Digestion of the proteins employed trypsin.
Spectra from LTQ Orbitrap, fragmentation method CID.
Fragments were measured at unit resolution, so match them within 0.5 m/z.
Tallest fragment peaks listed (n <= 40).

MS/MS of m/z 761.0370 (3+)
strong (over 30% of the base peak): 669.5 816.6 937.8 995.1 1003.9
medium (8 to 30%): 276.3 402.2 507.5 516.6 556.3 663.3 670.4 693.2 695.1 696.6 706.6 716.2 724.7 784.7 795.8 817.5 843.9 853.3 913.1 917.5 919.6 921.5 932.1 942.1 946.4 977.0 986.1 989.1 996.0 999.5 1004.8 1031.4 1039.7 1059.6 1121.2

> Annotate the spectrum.
y5 556.3
y6 +I 669.5
y7 +F 816.6
y8 +T 917.5
y9 +N 1031.4
y9++ 516.6
y14++ 795.8
y15++ +D 853.3
y16++ +W 946.4
y17++ +D 1003.9
b2 +FQ 276.3
b7 921.5
b15++ 932.1
b16++ +N 989.1
b17++ +T 1039.7
y6 M+1 670.4
y7 M+1 817.5

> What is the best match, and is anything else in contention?
1. FQDWDKTSLENTFIHNTGK | near certain, 99%

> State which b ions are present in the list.
b2, b7, b15, b16 and b17.

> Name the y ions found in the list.
y5, y6, y7, y8, y9, y14, y15, y16 and y17.